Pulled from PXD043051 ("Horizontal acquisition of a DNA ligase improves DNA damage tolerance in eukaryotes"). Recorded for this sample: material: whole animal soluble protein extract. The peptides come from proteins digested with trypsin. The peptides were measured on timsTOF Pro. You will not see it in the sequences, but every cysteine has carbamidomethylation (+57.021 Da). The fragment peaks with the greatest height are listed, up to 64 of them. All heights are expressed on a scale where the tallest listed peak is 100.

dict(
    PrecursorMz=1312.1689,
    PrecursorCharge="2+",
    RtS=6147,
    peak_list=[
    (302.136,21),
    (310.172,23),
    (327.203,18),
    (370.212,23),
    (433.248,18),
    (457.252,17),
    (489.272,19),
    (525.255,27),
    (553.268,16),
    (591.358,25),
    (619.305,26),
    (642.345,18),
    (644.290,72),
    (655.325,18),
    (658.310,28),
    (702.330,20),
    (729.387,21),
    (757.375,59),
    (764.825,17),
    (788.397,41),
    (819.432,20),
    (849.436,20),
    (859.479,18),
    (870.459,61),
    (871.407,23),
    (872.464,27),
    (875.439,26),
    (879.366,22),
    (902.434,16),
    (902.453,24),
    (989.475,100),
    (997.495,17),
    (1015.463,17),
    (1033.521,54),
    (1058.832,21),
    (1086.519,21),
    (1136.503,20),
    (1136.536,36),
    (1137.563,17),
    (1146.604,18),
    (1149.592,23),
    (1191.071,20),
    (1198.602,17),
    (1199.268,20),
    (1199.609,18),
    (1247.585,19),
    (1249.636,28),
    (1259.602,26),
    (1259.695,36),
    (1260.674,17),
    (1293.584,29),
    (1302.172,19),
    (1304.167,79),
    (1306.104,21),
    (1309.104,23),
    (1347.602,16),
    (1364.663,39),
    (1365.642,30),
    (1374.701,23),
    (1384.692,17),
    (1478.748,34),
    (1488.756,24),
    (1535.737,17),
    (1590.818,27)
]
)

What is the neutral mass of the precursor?
2622.323 Da [(m/z − 1.00728) × 2].

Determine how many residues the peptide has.
Peptide length = 24 residues.

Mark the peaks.
y9 = 989.48; b7 = 644.29; b9 = 870.46; b8 = 757.38; b10 = 1033.52; y7 = 788.40; y12 = 1364.66; y10 = 1136.54; b12 = 1259.70; y11 = 1249.64; y14 = 1590.82; y8 = 902.45; b3-H2O = 310.17; b13 = 1374.70; internal VDS = 302.14; y4 = 489.27; b11 = 1146.60

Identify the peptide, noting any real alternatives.
DIVDSGGLLYLLDIFSNGQNSNLR
Est. probability: 99%

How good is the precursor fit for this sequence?
Compared with the calculated m/z (1312.1717), the error amounts to -2.2 ppm.

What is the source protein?
J domain-containing protein (JYZ213_LOCUS19777, A0A814LYG7, Adineta steineri), residues 1945 to 1968; it is shared, with other genes numbering 8.

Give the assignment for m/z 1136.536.
m/z 1136.536 = y10; the last 10 residues (FSNGQNSNLR), charge 1+.